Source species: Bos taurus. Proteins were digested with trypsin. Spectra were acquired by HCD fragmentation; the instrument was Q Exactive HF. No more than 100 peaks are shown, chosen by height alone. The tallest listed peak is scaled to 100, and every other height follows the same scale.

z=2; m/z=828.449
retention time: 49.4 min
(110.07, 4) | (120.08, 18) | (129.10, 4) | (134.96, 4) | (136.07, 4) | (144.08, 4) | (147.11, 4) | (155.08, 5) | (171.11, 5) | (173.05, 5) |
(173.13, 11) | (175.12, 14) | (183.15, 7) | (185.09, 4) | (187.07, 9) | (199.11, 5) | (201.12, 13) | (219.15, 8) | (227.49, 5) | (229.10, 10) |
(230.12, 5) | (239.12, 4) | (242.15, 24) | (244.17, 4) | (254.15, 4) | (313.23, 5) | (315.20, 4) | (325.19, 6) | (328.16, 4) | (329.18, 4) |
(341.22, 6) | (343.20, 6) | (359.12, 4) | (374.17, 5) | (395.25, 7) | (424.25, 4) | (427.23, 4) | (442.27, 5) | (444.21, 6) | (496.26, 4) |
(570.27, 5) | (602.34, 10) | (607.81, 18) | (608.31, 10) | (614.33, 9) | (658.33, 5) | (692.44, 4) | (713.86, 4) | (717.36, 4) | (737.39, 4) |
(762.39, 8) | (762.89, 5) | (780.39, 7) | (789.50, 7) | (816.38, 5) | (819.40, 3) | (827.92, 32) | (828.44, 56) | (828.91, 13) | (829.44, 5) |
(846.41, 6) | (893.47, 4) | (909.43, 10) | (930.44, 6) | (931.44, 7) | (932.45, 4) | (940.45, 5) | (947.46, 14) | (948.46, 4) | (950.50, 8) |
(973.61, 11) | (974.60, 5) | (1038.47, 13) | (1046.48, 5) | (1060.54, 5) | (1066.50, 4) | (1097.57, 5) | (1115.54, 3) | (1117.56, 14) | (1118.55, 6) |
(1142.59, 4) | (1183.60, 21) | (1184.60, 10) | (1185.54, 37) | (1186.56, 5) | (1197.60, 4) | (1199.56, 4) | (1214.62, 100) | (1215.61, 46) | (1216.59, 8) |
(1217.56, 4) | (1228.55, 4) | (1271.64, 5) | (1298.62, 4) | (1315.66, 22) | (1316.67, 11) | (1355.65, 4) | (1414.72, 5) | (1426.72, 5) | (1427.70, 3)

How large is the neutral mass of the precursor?
First m/z − 1.00728, then × 2: 1654.883 Da.

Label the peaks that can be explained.
175.12 y1 +R; 602.34 y4 +QLW; 717.36 y5 +D; 846.41 y6 +E; 947.46 y7 +T; 1060.54 y8 +L; 1117.56 y9 +G; 1214.62 y10 +P; 607.81 y10++; 1315.66 y11 +T; 658.33 y11++; 1414.72 y12 +V; 242.15 b3 +AGI; 341.22 b4 +V; 442.27 b5 +T; 930.44 y7-NH3; 1197.60 y10-NH3; 1298.62 y11-NH3; 424.25 b5-H2O; 313.23 a4; 828.44 precursor++; 608.31 y10++ isotope; 948.46 y7 isotope; 1215.61 y10 isotope; 1316.67 y11 isotope

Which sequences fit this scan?
AGIVTPGLTEDQLWR
Confidence: 90%
Looks chimeric with: GDEGIFEESFIEER, 2+, precursor 828.87. Ions: 173.05 b2; 359.12 b4; 780.39 y6; 909.43 y7; 1038.47 y8; 1185.54 y9; 1355.65 y11